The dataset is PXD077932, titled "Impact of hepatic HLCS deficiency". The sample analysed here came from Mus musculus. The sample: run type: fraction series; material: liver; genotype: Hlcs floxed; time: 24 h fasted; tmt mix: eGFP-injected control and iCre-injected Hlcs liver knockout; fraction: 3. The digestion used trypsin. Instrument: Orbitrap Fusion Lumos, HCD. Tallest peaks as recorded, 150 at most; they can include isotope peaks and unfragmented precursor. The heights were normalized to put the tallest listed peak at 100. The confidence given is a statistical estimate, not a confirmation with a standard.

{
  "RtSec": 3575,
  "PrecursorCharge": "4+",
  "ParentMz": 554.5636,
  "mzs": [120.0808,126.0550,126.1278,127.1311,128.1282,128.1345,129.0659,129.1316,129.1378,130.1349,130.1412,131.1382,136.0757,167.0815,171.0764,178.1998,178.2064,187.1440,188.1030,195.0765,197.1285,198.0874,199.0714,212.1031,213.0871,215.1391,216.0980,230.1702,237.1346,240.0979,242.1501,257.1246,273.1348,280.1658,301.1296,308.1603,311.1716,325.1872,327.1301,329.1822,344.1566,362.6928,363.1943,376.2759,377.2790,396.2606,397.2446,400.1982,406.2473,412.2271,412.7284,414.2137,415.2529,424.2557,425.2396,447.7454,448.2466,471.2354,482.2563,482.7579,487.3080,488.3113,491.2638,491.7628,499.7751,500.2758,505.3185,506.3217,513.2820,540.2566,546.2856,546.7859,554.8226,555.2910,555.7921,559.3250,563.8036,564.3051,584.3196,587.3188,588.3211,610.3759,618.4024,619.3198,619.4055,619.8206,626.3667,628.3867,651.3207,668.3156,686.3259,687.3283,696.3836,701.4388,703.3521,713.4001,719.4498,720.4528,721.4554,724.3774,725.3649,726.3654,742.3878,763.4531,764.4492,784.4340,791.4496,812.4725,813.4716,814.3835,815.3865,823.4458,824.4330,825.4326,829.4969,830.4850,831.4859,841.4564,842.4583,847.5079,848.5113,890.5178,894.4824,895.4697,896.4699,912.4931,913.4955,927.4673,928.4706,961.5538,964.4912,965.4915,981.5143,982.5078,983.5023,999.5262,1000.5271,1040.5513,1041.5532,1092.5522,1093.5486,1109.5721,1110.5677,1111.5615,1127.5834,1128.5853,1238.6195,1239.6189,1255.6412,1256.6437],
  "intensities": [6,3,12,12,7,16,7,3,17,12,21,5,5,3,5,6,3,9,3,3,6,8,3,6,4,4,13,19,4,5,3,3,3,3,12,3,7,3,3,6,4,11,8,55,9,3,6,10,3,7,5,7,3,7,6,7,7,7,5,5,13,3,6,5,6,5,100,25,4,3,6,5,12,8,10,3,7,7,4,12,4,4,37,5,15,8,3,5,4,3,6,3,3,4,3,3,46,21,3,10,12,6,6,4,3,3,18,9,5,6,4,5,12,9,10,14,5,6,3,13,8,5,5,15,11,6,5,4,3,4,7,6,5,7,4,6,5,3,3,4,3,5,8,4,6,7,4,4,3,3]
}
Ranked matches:
1) QSLIYHVASQQIQTLEK[TMT6plex], 99%
Modified residues: a TMT 6/10/11-plex tag on K17
Chemical formula: C96[13C]4H164N25[15N]O30
Error: +1.9 ppm
Share of listed intensity explained: 76%
Cleavages seen: 13 of 16
Observed mass: 2214.225 Da
Fragment assignments:
505.3185 y2
376.2759 y1
719.4498 y4
618.4024 y3
506.3217 y2+i
720.4528 y4+i
130.1412 reporter ion
230.1702 whole tag
129.1378 reporter ion
128.1345 reporter ion
619.4055 y3+i
895.4697 b8-NH3
830.4850 y5-NH3
847.5079 y5
216.0980 b2
487.3080 y2-H2O
587.3188 b5-H2O
130.1349 reporter ion
824.4330 b7-NH3
301.1296 YH internal
725.3649 b6-NH3
127.1311 reporter ion
126.1278 reporter ion
896.4699 b8-NH3+i
362.6928 b6-H2O^2
829.4969 y5-H2O
724.3774 b6-H2O
400.1982 YHV internal
377.2790 y1+i
187.1440 TL-CO internal
825.4326 b7-NH3+i
198.0874 b2-H2O
848.5113 y5+i
619.8206 b11-H2O^2+i
1110.5677 b10-NH3
363.1943 b6-H2O^2+i
447.7454 b8-H2O^2
311.1716 b3-H2O
412.2271 b7-H2O^2
424.2557 y5^2
128.1282 reporter ion
471.2354 YHVA internal
1128.5853 b10+i
448.2466 b8-H2O^2+i
982.5078 b9-NH3
414.2137 IYH internal
726.3654 b6-NH3+i
912.4931 b8
491.2638 b9-H2O^2
425.2396 b4-NH3
329.1822 b3
742.3878 b6
1127.5834 b10
197.1285 TL-H2O internal
999.5262 b9
841.4564 b7
823.4458 b7-H2O
981.5143 b9-H2O
619.3198 b11-H2O^2
131.1382 reporter ion
491.7628 b9-H2O^2+i
831.4859 y5-NH3+i
1000.5271 b9+i
1109.5721 b10-H2O
412.7284 b7-H2O^2+i
913.4955 b8+i
136.0757 immonium Y
894.4824 b8-H2O
1238.6195 b11-NH3
1239.6189 b11-NH3+i
237.1346 HV internal
983.5023 b9-NH3+i
701.4388 y4-H2O
588.3211 b5-H2O+i
513.2820 IYHV internal
215.1391 TL internal
1111.5615 b10-NH3+i
344.1566 SQQ internal
1255.6412 b11
842.4583 b7+i
188.1030 a2
199.0714 b2-NH3
1256.6437 b11+i
488.3113 y2-H2O+i
273.1348 YH-CO internal
242.1501 QI internal
129.1316 reporter ion
257.1246 QQ internal
415.2529 y5-H2O^2
721.4554 y4+2i